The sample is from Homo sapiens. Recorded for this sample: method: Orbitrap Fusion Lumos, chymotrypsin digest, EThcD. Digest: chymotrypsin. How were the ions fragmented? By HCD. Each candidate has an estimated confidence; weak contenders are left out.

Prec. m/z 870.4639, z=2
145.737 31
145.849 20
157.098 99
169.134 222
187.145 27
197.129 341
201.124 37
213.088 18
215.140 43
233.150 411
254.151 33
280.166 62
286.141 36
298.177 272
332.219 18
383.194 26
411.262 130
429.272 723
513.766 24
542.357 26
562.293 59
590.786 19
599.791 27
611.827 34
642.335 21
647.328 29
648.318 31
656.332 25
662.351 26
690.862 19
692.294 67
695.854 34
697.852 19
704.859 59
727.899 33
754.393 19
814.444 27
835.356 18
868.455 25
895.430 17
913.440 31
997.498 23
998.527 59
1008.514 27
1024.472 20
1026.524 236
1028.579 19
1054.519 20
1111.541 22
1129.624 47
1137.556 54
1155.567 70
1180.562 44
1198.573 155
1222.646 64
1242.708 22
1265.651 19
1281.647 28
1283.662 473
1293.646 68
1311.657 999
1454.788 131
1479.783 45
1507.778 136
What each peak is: y_2 = 233.150; y_3 = 332.219; y_4 = 429.272; y_5 = 542.357; y_10 = 1028.579; y_11 = 1129.624; y_12 = 1242.708; y_14 = 1454.788; y_14^2 = 727.899; b_2 = 157.098; b_3 = 286.141; b_4 = 383.194; b_8 = 868.455; b_9 = 997.498; b_10 = 1054.519; b_11 = 1111.541; b_12 = 1198.573; b_12^2 = 599.791; b_13 = 1311.657; b_13^2 = 656.332; b_14^2 = 704.859; b_15 = 1507.778; b_15^2 = 754.393; y_2-H2O = 215.140; y_4-H2O = 411.262; b_12-H2O = 1180.562; b_12-H2O^2 = 590.786; b_13-H2O = 1293.646; b_13-H2O^2 = 647.328; b_14-H2O^2 = 695.854; a_10 = 1026.524; a_13 = 1283.662; a_15 = 1479.783; int(PV-CO) = 169.134; int(PV) = 197.129; int(SI) = 201.124; int(PD) = 213.088; int(SIP-H2O) = 280.166; int(SIP) = 298.177
Shortlist:
* GVEPDLTREGGSIPVTL (0.99)
PTMs: none
Error: +1.8 ppm
Bond coverage: 14 of 16
Protein: Cytosolic non-specific dipeptidase (CNDP2, Q96KP4)
Residues: 406-422